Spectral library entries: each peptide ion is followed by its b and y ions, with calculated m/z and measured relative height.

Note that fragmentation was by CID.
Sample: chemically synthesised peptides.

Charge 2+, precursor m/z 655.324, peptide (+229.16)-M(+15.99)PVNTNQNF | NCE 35
- 280.129[8] "y(2)"
- 377.206[27] "b(1)"
- 408.188[3] "y(3)"
- 522.231[6] "y(4)"
- 573.327[100] "b(3)"
- 623.278[18] "y(5)"
- 687.370[11] "b(4)"
- 737.321[22] "y(6)"
- 788.417[10] "b(5)"
- 902.460[14] "b(6)"
- 933.442[16] "y(8)"
- 1030.519[22] "b(7)"

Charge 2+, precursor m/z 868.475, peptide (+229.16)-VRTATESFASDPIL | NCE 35
- 342.239[2] "y(3)"
- 561.311[2] "b(8)++"
- 596.830[4] "b(9)++"
- 640.346[3] "b(10)++"
- 697.859[100] "b(11)++"
- 746.386[9] "b(12)++"
- 802.928[17] "b(13)++"
- 887.515[2] "b(6)"
- 1121.615[2] "b(8)"
- 1192.652[2] "b(9)"
- 1279.684[2] "b(10)"
- 1394.711[9] "b(11)"

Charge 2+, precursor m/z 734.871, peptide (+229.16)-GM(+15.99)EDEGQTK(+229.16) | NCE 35
- 376.276[25] "y(1)"
- 662.403[50] "y(4)"
- 678.297[75] "b(4)"
- 791.446[100] "y(5)"

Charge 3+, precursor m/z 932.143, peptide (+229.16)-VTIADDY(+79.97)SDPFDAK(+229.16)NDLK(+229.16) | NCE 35
- 302.697[1] "y(3)++"
- 329.239[5] "b(1)"
- 359.718[2] "y(4)++"
- 376.276[17] "y(1)"
- 430.286[6] "b(2)"
- 489.360[16] "y(2)"
- 543.370[8] "b(3)"
- 573.866[48] "y(6)++"
- 604.387[3] "y(3)"
- 614.407[6] "b(4)"
- 631.379[7] "y(7)++"
- 704.914[5] "y(8)++"
- 718.430[6] "y(4)"
- 729.434[14] "b(5)"
- 753.440[100] "y(9)++"
- 810.953[4] "y(10)++"
- 844.461[9] "b(6)"
- 854.470[10] "y(11)++"
- 975.984[9] "y(12)++"
- 1033.498[9] "y(13)++"
- 1039.000[6] "b(14)++"
- 1075.688[1] "y(5)"
- 1087.491[3] "b(7)"
- 1091.011[5] "y(14)++"
- 1096.022[3] "b(15)++"
- 1126.530[9] "y(15)++"
- 1146.725[3] "y(6)"
- 1153.535[22] "b(16)++"
- 1174.523[1] "b(8)"
- 1183.072[3] "y(16)++"
- 1210.077[7] "b(17)++"
- 1233.596[6] "y(17)++"
- 1261.752[4] "y(7)"
- 1289.550[48] "b(9)"
- 1505.873[3] "y(9)"
- 1533.671[1] "b(11)"
- 1648.698[8] "b(12)"
- 1707.932[6] "y(11)"

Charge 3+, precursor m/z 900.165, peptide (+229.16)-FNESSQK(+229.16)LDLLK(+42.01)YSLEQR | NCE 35
- 303.178[5] "y(2)"
- 377.239[3] "b(1)"
- 432.220[1] "y(3)"
- 491.282[3] "b(2)"
- 545.304[2] "y(4)"
- 620.324[6] "b(3)"
- 632.336[7] "y(5)"
- 640.356[10] "b(7)++"
- 696.898[10] "b(8)++"
- 707.356[3] "b(4)"
- 754.411[100] "b(9)++"
- 794.388[2] "b(5)"
- 795.400[12] "y(6)"
- 810.953[22] "b(10)++"
- 867.496[23] "b(11)++"
- 889.025[5] "y(12)++"
- 922.447[3] "b(6)"
- 952.548[28] "b(12)++"
- 965.505[11] "y(7)"
- 996.570[4] "y(14)++"
- 1034.080[14] "b(13)++"
- 1040.086[13] "y(15)++"
- 1077.596[6] "b(14)++"
- 1078.589[11] "y(8)"
- 1104.607[3] "y(16)++"
- 1134.138[2] "b(15)++"
- 1161.629[10] "y(17)++"
- 1191.673[32] "y(9)"
- 1198.659[19] "b(16)++"
- 1262.689[13] "b(17)++"
- 1279.705[1] "b(7)"
- 1306.700[6] "y(10)"
- 1419.784[3] "y(11)"
- 1507.816[1] "b(9)"

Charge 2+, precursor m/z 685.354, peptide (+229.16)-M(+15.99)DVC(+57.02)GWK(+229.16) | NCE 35
- 376.276[36] "y(1)"
- 377.206[12] "b(1)"
- 492.233[44] "b(2)"
- 562.355[11] "y(2)"
- 591.301[17] "b(3)"
- 619.377[24] "y(3)"
- 751.332[11] "b(4)"
- 779.407[48] "y(4)"
- 808.353[7] "b(5)"
- 878.476[100] "y(5)"
- 993.503[26] "y(6)"
- 994.432[25] "b(6)"

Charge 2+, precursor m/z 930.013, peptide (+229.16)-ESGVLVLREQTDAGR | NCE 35
- 303.178[30] "y(3)"
- 359.213[2] "b(1)"
- 418.204[2] "y(4)"
- 446.245[2] "b(2)"
- 503.266[3] "b(3)"
- 519.252[1] "y(5)"
- 542.340[2] "b(8)++"
- 602.335[5] "b(4)"
- 629.349[5] "y(11)++"
- 647.311[7] "y(6)"
- 707.394[4] "y(13)++"
- 715.419[6] "b(5)"
- 721.414[2] "b(11)++"
- 750.910[45] "y(14)++"
- 776.353[5] "y(7)"
- 778.928[15] "b(12)++"
- 814.487[13] "b(6)"
- 842.957[16] "b(14)++"
- 1045.538[1] "y(9)"
- 1083.672[3] "b(8)"
- 1144.607[1] "y(10)"
- 1212.715[9] "b(9)"
- 1257.691[2] "y(11)"
- 1340.774[2] "b(10)"
- 1413.781[1] "y(13)"
- 1441.821[2] "b(11)"
- 1500.813[4] "y(14)"
- 1556.848[100] "b(12)"
- 1627.885[2] "b(13)"
- 1684.907[10] "b(14)"

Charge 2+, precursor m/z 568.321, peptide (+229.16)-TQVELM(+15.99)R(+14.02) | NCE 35
- 189.135[14] "y(1)"
- 331.218[18] "b(1)"
- 336.170[2] "y(2)"
- 449.254[42] "y(3)"
- 459.276[16] "b(2)"
- 558.345[17] "b(3)"
- 578.297[3] "y(4)"
- 677.365[7] "y(5)"
- 687.387[100] "b(4)"
- 800.472[34] "b(5)"
- 805.424[13] "y(6)"
- 947.507[40] "b(6)"

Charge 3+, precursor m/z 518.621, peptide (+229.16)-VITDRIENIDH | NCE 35
- 156.077[4] "y(1)"
- 271.104[2] "y(2)"
- 407.753[2] "b(5)++"
- 448.733[6] "y(7)++"
- 498.231[3] "y(4)"
- 506.246[1] "y(8)++"
- 528.816[3] "b(7)++"
- 585.838[5] "b(8)++"
- 642.380[8] "b(9)++"
- 658.397[5] "b(4)"
- 699.893[100] "b(10)++"

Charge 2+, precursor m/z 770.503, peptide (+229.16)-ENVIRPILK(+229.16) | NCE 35
- 359.213[6] "b(1)"
- 376.276[26] "y(1)"
- 428.303[2] "y(5)++"
- 469.785[1] "b(6)++"
- 473.256[23] "b(2)"
- 489.360[10] "y(2)"
- 526.327[4] "b(7)++"
- 534.379[5] "y(7)++"
- 572.324[21] "b(3)"
- 582.869[25] "b(8)++"
- 591.400[100] "y(8)++"
- 685.408[14] "b(4)"
- 699.497[48] "y(4)"
- 841.509[20] "b(5)"
- 855.598[9] "y(5)"
- 938.562[2] "b(6)"
- 968.682[13] "y(6)"
- 1051.646[5] "b(7)"
- 1067.750[6] "y(7)"
- 1164.730[17] "b(8)"
- 1181.793[13] "y(8)"

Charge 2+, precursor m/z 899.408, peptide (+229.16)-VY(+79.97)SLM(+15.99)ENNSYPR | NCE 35
- 272.172[49] "y(2)"
- 329.239[41] "b(1)"
- 435.235[37] "y(3)"
- 522.267[39] "y(4)"
- 570.261[2] "y(9)++"
- 572.268[32] "b(2)"
- 613.777[5] "y(10)++"
- 636.310[33] "y(5)"
- 659.300[16] "b(3)"
- 735.292[16] "y(11)++"
- 750.353[100] "y(6)"
- 772.384[52] "b(4)"
- 879.396[58] "y(7)"
- 919.420[21] "b(5)"
- 1026.431[19] "y(8)"
- 1048.462[36] "b(6)"
- 1139.515[5] "y(9)"
- 1162.505[19] "b(7)"
- 1226.547[11] "y(10)"
- 1276.548[11] "b(8)"
- 1363.580[5] "b(9)"
- 1469.577[7] "y(11)"
- 1526.644[4] "b(10)"
- 1623.696[5] "b(11)"

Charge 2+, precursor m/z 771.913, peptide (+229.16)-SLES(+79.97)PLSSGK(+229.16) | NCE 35
- 317.202[6] "b(1)"
- 376.276[24] "y(1)"
- 430.286[9] "b(2)"
- 433.297[6] "y(2)"
- 520.329[13] "y(3)"
- 557.273[1] "y(8)++"
- 559.329[24] "b(3)"
- 607.361[22] "y(4)"
- 720.445[3] "y(5)"
- 726.327[6] "b(4)"
- 817.498[100] "y(6)"
- 823.380[1] "b(5)"
- 936.464[16] "b(6)"
- 984.496[7] "y(7)"
- 1023.496[1] "b(7)"
- 1113.539[1] "y(8)"
- 1167.550[6] "b(9)"
- 1226.623[2] "y(9)"

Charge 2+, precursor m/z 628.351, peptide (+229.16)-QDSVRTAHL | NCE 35
- 269.161[8] "y(2)"
- 299.177[4] "y(5)++"
- 340.198[5] "y(3)"
- 358.229[10] "b(1)"
- 408.232[5] "b(5)++"
- 441.246[8] "y(4)"
- 449.741[1] "y(8)++"
- 458.756[10] "b(6)++"
- 473.256[70] "b(2)"
- 494.275[10] "b(7)++"
- 560.288[6] "b(3)"
- 562.804[100] "b(8)++"
- 597.347[26] "y(5)"
- 659.356[6] "b(4)"
- 696.415[3] "y(6)"
- 783.447[69] "y(7)"
- 815.457[5] "b(5)"
- 898.474[20] "y(8)"
- 916.505[2] "b(6)"
- 987.542[6] "b(7)"